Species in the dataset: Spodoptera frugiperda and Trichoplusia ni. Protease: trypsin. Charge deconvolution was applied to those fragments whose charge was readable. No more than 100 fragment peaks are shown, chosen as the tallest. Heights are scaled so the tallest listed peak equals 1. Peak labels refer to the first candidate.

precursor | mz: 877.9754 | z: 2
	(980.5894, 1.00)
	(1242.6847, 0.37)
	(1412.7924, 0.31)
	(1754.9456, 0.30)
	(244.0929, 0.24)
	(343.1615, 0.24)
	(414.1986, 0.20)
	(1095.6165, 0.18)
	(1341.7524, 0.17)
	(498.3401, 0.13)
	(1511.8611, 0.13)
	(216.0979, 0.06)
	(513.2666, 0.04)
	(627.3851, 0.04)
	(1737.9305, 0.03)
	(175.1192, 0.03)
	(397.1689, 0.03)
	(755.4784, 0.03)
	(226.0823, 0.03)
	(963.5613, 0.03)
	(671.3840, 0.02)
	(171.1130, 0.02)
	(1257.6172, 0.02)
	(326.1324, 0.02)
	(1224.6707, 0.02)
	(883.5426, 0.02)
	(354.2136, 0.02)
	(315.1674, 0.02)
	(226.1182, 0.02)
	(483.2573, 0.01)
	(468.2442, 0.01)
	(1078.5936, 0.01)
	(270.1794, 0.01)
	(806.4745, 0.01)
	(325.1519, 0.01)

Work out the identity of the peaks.
ion	m/z
y1	175.1192
y4	498.3401
y5	627.3851
y6	755.4784
y7	883.5426
y8	980.5894
y9	1095.6165
y10	1242.6847
y11	1341.7524
y11^2	671.3840
y12	1412.7924
y13	1511.8611
b2	244.0929
b3	343.1615
b4	414.1986
b5	513.2666
b11	1257.6172
y8-NH3	963.5613
y9-NH3	1078.5936
y10-H2O	1224.6707
b2-H2O	226.0823
b3-H2O	325.1519
b3-NH3	326.1324
b4-NH3	397.1689
a2	216.0979
a3	315.1674
precursor	1754.9456
internal VA	171.1130
internal PQ	226.1182
internal VAV	270.1794
internal PQK	354.2136
internal PQKE	483.2573

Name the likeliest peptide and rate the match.
#1 NEVAVFDPQKEPLLR	99%

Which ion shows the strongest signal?
That peak, m/z 980.5894, is y8: the last 8 residues (PQKEPLLR), charge 1+.

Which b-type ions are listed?
b2, b3, b4, b5 and b11.

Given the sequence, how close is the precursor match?
Error 0.0 ppm vs. calculated m/z 877.9754.